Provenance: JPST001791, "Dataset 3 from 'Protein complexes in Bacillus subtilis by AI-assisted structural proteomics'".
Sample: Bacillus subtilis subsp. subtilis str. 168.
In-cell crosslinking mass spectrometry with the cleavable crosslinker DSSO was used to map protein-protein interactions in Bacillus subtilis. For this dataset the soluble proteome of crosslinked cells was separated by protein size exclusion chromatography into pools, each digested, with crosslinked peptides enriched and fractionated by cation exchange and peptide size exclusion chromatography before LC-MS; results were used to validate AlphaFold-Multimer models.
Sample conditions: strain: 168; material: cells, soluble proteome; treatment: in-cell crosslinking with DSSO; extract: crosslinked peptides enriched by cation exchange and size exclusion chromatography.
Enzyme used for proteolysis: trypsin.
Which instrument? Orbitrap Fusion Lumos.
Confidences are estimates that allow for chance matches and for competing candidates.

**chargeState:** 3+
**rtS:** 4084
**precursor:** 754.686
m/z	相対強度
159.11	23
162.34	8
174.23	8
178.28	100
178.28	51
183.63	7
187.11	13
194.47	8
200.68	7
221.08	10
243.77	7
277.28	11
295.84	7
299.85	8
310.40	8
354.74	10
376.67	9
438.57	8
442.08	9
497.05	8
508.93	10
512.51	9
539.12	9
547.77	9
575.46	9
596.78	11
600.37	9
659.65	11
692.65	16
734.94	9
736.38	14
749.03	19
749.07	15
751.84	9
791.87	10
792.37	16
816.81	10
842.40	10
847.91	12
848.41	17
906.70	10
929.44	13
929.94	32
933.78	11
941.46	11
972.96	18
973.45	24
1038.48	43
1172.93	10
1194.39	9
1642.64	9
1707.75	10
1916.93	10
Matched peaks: 847.91 y14 2+; 929.44 y15 2+ +Y; 972.96 y16 2+ +S; 1038.48 y17 2+ +M; 692.65 y17 3+; 187.11 b2 +SV; 159.11 a2; 848.41 y14 2+ isotope; 973.45 y16 2+ isotope
Best match: SVMSYIDAINLAM[+15.9949]KEEM[+15.9949]ER
ID confidence: toss-up, 60%
Neutral mass: 2261.036 Da